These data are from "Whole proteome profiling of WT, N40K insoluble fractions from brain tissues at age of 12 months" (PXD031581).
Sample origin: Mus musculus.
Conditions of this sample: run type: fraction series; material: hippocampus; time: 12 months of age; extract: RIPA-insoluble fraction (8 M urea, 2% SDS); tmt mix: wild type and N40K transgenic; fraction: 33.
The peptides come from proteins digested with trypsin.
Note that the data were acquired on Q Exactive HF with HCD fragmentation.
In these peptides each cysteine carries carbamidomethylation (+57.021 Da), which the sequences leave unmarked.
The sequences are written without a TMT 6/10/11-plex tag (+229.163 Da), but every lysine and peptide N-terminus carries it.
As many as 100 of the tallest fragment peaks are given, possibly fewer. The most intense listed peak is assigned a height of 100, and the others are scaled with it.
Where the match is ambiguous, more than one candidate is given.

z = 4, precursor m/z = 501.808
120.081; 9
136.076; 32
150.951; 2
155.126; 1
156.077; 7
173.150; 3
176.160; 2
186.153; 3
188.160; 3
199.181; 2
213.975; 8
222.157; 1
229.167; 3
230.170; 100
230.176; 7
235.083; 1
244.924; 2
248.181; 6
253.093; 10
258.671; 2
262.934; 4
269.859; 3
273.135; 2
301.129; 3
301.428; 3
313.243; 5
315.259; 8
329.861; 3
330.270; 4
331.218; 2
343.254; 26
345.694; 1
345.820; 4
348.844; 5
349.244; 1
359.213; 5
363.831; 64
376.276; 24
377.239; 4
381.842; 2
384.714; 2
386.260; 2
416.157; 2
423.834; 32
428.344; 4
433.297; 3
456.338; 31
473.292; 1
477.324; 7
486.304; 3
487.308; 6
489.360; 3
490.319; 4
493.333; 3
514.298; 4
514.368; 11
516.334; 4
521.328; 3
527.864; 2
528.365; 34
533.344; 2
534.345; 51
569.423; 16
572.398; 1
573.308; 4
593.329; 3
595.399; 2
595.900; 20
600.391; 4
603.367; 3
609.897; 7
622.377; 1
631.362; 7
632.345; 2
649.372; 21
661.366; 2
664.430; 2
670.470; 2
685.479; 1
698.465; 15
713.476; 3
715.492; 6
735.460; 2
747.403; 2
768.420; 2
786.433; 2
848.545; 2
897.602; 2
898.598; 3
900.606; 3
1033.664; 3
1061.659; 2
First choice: LILEKYHDGTK
Estimated confidence: 99%
Not ruled out: none close
Modifications: only the fixed ones | Chemical formula: C84[13C]12H157N18[15N]3O24 | Monoisotopic mass: 2003.2024 Da | Share of listed intensity explained: 59% | From protein: 2',3'-cyclic-nucleotide 3'-phosphodiesterase (Cnp, P16330) | Species: Mus musculus | Precursor neutral mass: 2003.203 Da
Annotated peaks:
Y immonium 136.076
cleaved tag 230.170
HD internal 253.093
y3-H2O^2 258.671
YH-CO internal 273.135
YH internal 301.129
a1 315.259
b1 343.254
y1 376.276
y5-H2O^2 384.714
YHD internal 416.157
a2 428.344
b2 456.338
y2 477.324
EK internal 487.308
KY-CO internal 493.333
y3-H2O 516.334
KY internal 521.328
b5^2 528.365
y3 534.345
b3 569.423
LEK internal 600.391
b6^2 609.897
y4-H2O 631.362
y4-NH3 632.345
y4 649.372
a4 670.470
b4 698.465
ILEK internal 713.476
y5-H2O 768.420
y5 786.433